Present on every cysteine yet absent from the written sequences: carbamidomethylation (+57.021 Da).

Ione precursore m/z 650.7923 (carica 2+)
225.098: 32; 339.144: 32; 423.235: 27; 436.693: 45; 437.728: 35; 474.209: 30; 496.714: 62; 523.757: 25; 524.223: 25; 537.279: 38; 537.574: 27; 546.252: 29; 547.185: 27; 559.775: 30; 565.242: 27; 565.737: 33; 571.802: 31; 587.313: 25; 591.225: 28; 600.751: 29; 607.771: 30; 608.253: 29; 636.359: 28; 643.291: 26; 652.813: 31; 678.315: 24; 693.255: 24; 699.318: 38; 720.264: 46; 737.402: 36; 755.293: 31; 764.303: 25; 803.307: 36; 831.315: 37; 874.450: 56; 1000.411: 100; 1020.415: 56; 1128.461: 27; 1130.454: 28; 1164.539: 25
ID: CEHHSLYGAAR
Conf.: 90%
Competing matches: none close
Modified residues: only the fixed ones; Molecular formula: C54H81N19O17S; Calculated mass: 1299.5779 Da; Error: -6.0 ppm; Backbone bonds with an ion: 3 of 10; Source protein: Lymphocyte antigen 75 (LY75, O60449); Observed mass: 1299.570 Da; Order taken from the database: C1-H3, S5-L6, Y7-R11
Matched peaks: 437.728 -> y8++; 537.279 -> y5+; 737.402 -> y7+; 764.303 -> b6+; 874.450 -> y8+

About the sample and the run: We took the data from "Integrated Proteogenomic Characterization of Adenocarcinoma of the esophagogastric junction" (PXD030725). The sample was sourced from Homo sapiens. Tissue ground under liquid nitrogen, lysed, TCA precipitated, trypsin digested; phosphopeptides enriched by IMAC; nanoElute reversed-phase gradient, timsTOF Pro in PASEF mode. Recorded for this sample: material: esophagogastric junction tissue. Protease for the digest: trypsin.